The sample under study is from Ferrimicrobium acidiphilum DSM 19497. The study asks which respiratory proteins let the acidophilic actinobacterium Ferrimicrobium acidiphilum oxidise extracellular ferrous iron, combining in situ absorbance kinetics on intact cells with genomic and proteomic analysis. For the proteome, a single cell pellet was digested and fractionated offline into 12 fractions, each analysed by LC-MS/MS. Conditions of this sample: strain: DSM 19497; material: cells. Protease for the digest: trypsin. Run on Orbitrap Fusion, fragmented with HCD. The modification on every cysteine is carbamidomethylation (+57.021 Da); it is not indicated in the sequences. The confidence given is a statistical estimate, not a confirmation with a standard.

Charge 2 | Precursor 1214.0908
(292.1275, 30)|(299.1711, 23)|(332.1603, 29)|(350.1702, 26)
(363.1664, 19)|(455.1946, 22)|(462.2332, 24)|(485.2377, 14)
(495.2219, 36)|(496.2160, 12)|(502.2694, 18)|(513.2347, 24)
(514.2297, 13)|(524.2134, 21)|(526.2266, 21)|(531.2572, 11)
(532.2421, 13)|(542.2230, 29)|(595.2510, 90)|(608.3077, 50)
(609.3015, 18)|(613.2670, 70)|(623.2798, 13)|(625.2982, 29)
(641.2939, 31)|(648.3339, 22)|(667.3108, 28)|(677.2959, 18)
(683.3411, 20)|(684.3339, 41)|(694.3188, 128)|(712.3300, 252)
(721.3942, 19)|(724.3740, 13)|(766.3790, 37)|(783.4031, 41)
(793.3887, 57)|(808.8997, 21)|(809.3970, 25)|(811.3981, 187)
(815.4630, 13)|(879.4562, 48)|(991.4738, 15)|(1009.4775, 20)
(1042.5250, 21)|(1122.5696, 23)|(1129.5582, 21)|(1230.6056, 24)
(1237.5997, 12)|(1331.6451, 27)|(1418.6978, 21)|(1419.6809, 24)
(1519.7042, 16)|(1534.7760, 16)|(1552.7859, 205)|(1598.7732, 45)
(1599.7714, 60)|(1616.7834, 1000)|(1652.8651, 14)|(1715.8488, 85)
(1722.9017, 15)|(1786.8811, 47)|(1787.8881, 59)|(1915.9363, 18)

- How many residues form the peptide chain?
  Peptide length = 22 residues.

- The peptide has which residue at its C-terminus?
  Lysine, written K.

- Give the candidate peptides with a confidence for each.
  VSYYQAVPTSTTSYGTIINSM(ox)K (almost certain, 99%)

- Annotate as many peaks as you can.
  internal YQ 292.1275; internal QAV 299.1711; b3-H2O+ 332.1603; b3+ 350.1702; y3-H2O+ 363.1664; internal YYQ 455.1946; internal YQAV 462.2332; a4+ 485.2377; y4+ 495.2219; b4+ 513.2347; internal YYQA 526.2266; internal SYYQ 542.2230; y5+ 608.3077; b5-H2O+ 623.2798; b5+ 641.2939; a6+ 684.3339; b6-H2O+ 694.3188; b6+ 712.3300; y6+ 721.3942; a7+ 783.4031; b7-H2O+ 793.3887; y15++ 808.8997; y15++ isotope 809.3970; b7+ 811.3981; y8-CH4SO+ 815.4630; y8+ 879.4562; b9-H2O+ 991.4738; y9+ 1042.5250; y10+ 1129.5582; y11+ 1230.6056; y12+ 1331.6451; y13+ 1418.6978; y15-CH4SO+ 1552.7859; y15-H2O+ 1598.7732; y15-NH3+ 1599.7714; y15+ 1616.7834; y16+ 1715.8488; y17-CH4SO+ 1722.9017; y17+ 1786.8811; y17+ isotope 1787.8881; b18-NH3+ 1915.9363